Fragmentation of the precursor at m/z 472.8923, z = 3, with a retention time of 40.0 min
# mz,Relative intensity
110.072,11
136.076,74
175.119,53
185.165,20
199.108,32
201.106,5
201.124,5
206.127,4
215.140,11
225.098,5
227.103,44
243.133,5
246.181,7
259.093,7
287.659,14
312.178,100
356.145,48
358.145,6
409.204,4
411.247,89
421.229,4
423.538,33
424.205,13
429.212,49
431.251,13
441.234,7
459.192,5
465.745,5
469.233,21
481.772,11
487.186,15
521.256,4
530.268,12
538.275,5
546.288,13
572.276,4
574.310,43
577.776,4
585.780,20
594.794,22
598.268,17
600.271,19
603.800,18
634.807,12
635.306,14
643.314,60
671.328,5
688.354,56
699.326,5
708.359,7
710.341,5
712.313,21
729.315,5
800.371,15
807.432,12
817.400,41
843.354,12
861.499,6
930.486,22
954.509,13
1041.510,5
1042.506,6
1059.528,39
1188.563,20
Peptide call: MPEEIENYVHR
Conf.: 99%
PTMs: none
Elemental formula: C61H93N17O20S
Theoretical neutral mass: 1415.6503 Da
Mass error: +3.3 ppm
Intensity explained: 83%
Organism: Homo sapiens
Neutral mass: 1415.655 Da
Order not fixed by the main ion series: none
What each peak is:
* 110.072 = immonium H
* 136.076 = immonium Y
* 175.119 = y(1)
* 199.108 = int PE-CO
* 201.106 = a(2)
* 206.127 = y(3) 2+
* 215.140 = int EI-CO
* 227.103 = int PE
* 243.133 = int EI
* 259.093 = int EE
* 287.659 = y(4) 2+
* 312.178 = y(2)
* 356.145 = int PEE
* 358.145 = b(3)
* 409.204 = y(6) 2+
* 411.247 = y(3)
* 429.212 = y(10) 3+
* 459.192 = a(4)
* 465.745 = y(7) 2+
* 469.233 = int PEEI
* 487.186 = b(4)
* 521.256 = y(8)-H2O 2+
* 530.268 = y(8) 2+
* 572.276 = a(5)
* 574.310 = y(4)
* 585.780 = y(9)-H2O 2+
* 594.794 = y(9) 2+
* 600.271 = b(5)
* 634.807 = y(10)-NH3 2+
* 635.306 = y(10)-NH3 2+ iso1
* 643.314 = y(10) 2+
* 671.328 = y(5)-NH3
* 688.354 = y(5)
* 712.313 = int PEEIEN
* 729.315 = b(6)
* 800.371 = y(6)-NH3
* 817.400 = y(6)
* 843.354 = b(7)
* 930.486 = y(7)
* 1041.510 = y(8)-H2O
* 1042.506 = y(8)-NH3
* 1059.528 = y(8)
* 1188.563 = y(9)

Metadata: The biological material was derived from Homo sapiens. Fragmentation technique: HCD.